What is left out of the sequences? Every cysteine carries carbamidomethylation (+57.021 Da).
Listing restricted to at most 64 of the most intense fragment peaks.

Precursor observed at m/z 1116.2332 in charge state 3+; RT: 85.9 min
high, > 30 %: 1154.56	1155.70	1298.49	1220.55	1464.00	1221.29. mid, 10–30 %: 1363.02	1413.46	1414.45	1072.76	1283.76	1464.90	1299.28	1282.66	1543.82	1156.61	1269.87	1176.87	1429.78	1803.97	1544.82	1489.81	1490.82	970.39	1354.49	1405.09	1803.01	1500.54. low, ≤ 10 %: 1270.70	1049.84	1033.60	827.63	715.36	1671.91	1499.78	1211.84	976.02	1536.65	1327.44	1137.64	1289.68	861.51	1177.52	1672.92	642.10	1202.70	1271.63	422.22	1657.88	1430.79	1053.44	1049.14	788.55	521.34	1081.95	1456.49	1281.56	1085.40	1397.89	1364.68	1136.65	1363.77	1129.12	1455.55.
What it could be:
  SNFATTEGVSHASSISLLN(+0.98)FKPSYNATVFQK (90%)
Calculated mass: 3345.6517 Da
Measured neutral mass: 3345.678 Da
Interpreted peaks: y3 at 422.22, y4 at 521.34, y11^2+ at 642.10, y12^2+ at 715.36, y8 at 970.39, b28^3+ at 976.02, y10-NH3 at 1137.64, y10 at 1154.56, y10 iso1 at 1155.70, y21^2+ at 1176.87, b12 at 1202.70, y22-H2O^2+ at 1211.84, y22^2+ at 1220.55, y11 at 1282.66, y24^2+ at 1298.49, b26^2+ or y25^2+ at 1363.02, b27^2+ or y26^2+ at 1413.46, y12 at 1429.78, y12 iso1 at 1430.79, y27^2+ at 1464.00, b15 at 1489.81, b15 iso1 at 1490.82, y28^2+ at 1499.78, b29^2+ at 1536.65, y13 at 1544.82, y14 at 1657.88, b18 at 1803.01, b18 iso1 at 1803.97

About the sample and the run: The study's record names Mesomycoplasma hyopneumoniae 232 and Mycoplasma feriruminatoris. Sample conditions: strain: 232; material: cells; medium: Hayflick medium without glucose with 0.5% sodium pyruvate; time: 48 h growth. The protease here was trypsin. Precursors were fragmented using CID; instrument: LTQ Orbitrap Velos. Low-resolution MS/MS; allow 0.5 m/z on fragment masses.